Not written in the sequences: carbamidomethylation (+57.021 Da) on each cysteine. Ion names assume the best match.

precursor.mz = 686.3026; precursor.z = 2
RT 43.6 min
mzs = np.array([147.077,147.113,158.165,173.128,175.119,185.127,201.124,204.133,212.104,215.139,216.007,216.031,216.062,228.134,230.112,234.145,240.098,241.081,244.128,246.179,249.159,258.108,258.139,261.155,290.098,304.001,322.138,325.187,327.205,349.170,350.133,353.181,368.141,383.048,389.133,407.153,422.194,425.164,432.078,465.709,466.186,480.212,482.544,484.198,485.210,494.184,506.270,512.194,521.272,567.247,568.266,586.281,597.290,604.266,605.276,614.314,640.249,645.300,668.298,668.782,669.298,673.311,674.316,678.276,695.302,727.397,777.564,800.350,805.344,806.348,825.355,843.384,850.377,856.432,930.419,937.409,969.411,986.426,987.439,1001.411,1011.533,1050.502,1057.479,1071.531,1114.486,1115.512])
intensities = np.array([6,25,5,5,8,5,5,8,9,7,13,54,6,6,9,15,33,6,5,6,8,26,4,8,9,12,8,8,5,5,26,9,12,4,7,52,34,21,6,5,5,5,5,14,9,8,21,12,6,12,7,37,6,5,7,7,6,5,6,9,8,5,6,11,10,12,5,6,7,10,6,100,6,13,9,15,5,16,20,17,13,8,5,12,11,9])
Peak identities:
m/z 147.113: y1 +K
m/z 261.155: y2 +N
m/z 521.272: y4 +M(ox)L
m/z 668.298: y5 +M(ox)
m/z 1001.411: y8 +SDM
m/z 1114.486: y9 +L
m/z 258.108: b2 +EQ
m/z 244.128: y2-NH3
m/z 850.377: y7-CH4SO
m/z 937.409: y8-CH4SO
m/z 240.098: b2-H2O
m/z 241.081: b2-NH3
m/z 353.181: b3-H2O
m/z 230.112: a2
Hits:
1. EQLSDMM(ox)M(ox)LNK: 75%
2. EQLSDM(ox)MM(ox)LNK: 20%
The doubt is over which residue is modified.
Source protein: Ras GTPase-activating-like protein IQGAP1 (IQGAP1, A0A3Q1MIB0)
Location: 943-953
Species: Bos taurus

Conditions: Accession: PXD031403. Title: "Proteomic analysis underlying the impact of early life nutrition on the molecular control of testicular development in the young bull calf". The sample was sourced from Bos taurus. The enzyme used for digestion was trypsin. Fragmentation by HCD; spectra measured on Q Exactive.